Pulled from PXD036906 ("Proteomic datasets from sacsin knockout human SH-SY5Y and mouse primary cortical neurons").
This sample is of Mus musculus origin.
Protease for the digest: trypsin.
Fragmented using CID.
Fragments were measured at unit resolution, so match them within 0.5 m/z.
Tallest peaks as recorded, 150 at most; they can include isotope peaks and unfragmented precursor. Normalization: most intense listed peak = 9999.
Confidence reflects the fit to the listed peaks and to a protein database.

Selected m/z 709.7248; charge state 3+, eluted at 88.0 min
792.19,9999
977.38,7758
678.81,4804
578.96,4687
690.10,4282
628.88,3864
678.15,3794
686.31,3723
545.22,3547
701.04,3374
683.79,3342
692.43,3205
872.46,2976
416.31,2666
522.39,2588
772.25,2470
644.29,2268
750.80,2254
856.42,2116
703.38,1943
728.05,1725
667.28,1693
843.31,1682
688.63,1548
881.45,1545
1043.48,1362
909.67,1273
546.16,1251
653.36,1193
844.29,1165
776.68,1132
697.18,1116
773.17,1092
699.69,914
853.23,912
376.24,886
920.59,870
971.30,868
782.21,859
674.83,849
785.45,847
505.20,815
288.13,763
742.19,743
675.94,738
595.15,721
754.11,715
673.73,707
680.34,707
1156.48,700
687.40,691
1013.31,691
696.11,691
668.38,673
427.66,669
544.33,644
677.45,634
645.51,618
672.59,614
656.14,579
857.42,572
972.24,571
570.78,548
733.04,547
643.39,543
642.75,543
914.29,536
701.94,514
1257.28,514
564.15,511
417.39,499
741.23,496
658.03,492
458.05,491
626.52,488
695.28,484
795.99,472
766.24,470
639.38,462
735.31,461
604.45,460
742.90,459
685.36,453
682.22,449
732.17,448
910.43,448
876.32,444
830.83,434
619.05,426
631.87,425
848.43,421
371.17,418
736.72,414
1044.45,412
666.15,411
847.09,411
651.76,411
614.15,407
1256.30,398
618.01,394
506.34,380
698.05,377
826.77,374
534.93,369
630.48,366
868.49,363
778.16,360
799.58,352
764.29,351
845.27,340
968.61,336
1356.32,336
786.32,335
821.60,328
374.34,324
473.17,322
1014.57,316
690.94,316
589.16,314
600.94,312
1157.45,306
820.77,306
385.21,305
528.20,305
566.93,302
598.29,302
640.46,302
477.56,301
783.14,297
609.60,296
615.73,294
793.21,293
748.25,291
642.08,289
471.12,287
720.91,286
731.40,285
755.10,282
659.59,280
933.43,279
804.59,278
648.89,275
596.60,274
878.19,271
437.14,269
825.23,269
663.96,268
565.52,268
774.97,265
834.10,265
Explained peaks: b12^2 (792.19) | b15^2 (977.38) | b10^2 (678.81) | b8^2 (578.96) | b4 (686.31) | y4 (545.22) | y3 (416.31) | b7^2 (522.39) | y6 (772.25) | y5 (644.29) | b13^2 (856.42) | y7 (843.31) | b7 (1043.48) | y4 13C (546.16) | y7 13C (844.29) | y6 13C (773.17) | b14^2 (920.59) | y8 (971.30) | y13^2 or b5 (785.45) | y2 (288.13) | b8 (1156.48) | b4 13C (687.40) | y8 13C (972.24) | y3 13C (417.39) | b7 13C (1044.45) | b8 13C (1157.45)
Candidate: [+229.1629]-LQSQVEELQAQVEQLR
Confidence: 90%
Mods: a TMT 6/10/11-plex tag on the N-terminus; Mass error: -0.4 ppm; Protein: Cerebellar degeneration-related protein 2-like (Cdr2l, A2A6T1); Position in protein: 122-137; Species: Mus musculus; Measured neutral mass: 2126.153 Da; Order not fixed by the main ion series: L1-Q4, V5-E7